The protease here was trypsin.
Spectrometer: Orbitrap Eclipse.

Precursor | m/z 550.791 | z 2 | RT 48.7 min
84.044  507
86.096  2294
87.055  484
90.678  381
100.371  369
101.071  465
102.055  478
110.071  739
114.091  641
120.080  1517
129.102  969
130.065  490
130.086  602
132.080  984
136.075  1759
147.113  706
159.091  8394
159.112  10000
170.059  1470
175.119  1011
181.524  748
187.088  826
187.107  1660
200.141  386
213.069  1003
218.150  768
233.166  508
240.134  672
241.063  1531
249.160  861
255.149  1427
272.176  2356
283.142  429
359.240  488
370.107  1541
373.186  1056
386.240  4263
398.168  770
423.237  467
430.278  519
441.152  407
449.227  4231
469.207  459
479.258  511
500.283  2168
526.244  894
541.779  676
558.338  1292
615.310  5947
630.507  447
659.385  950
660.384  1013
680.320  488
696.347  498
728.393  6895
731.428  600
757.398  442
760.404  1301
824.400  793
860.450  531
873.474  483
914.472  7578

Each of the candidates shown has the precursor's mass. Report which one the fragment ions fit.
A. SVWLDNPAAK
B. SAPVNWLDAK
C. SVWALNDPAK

Choice A, SVWLDNPAAK. Matched fragment ions of the b and y series: 9 for A, 3 for B and 6 for C.

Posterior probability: 0.99
Labelled peaks: imm. L/I = 86.096 | imm. N = 87.055 | y1-H2O = 129.102 | y1-NH3 = 130.086 | y1 = 147.113 | imm. W = 159.091 | a2 = 159.112 | b2 = 187.107 | y2-H2O = 200.141 | y2 = 218.150 | int PAA = 240.134 | int NPA = 283.142 | b3 = 373.186 | y4 = 386.240 | int DNPA = 398.168 | y8-NH3^2+ = 449.227 | y5 = 500.283 | precursor-H2O^2+ = 541.779 | y6 = 615.310 | y7 = 728.393 | y8 = 914.472